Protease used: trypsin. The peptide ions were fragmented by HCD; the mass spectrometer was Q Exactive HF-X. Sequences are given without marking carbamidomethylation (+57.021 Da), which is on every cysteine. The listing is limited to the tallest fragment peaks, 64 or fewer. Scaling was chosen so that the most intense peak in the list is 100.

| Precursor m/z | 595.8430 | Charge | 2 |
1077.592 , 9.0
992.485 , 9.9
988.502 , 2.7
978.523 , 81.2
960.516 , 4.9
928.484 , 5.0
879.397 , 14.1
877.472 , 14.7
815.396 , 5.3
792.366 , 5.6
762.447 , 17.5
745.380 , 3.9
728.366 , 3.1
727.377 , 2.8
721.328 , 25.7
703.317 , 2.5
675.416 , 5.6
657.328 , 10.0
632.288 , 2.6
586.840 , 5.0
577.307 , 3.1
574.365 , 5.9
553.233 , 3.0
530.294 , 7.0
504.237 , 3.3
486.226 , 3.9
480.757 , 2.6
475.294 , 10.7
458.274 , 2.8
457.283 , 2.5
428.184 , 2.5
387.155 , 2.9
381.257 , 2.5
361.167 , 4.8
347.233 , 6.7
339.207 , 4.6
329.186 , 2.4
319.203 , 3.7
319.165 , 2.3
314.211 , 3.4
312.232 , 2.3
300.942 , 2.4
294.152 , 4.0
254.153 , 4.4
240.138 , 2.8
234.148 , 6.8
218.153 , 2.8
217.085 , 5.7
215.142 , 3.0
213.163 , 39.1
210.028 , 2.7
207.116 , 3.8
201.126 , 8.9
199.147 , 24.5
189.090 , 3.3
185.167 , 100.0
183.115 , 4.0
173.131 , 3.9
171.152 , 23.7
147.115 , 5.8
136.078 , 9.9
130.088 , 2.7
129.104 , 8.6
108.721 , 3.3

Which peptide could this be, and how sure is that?
IVTDSTVQLSK
Confidence: confident

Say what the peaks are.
[(129.104, "y1-H2O"), (130.088, "y1-NH3"), (147.115, "y1"), (173.131, "VT-CO internal"), (183.115, "VT-H2O internal"), (185.167, "a2"), (189.090, "ST internal"), (201.126, "VT internal"), (213.163, "b2"), (217.085, "TD internal"), (234.148, "y2"), (314.211, "b3"), (329.186, "TVQ internal"), (347.233, "y3"), (457.283, "y4-H2O"), (475.294, "y4"), (480.757, "y9-H2O^2"), (530.294, "y10-H2O^2"), (574.365, "y5"), (586.840, "precursor-H2O^2"), (675.416, "y6"), (762.447, "y7"), (877.472, "y8"), (960.516, "y9-H2O"), (978.523, "y9"), (1077.592, "y10")]
Further peaks fit a co-eluting peptide: VVISAPASGDM[Oxidation]K (2+), giving b2 199.147, y2 294.152, b3 312.232, y5 553.233, y7 721.328, y8 792.366, y9 879.397, y10 992.485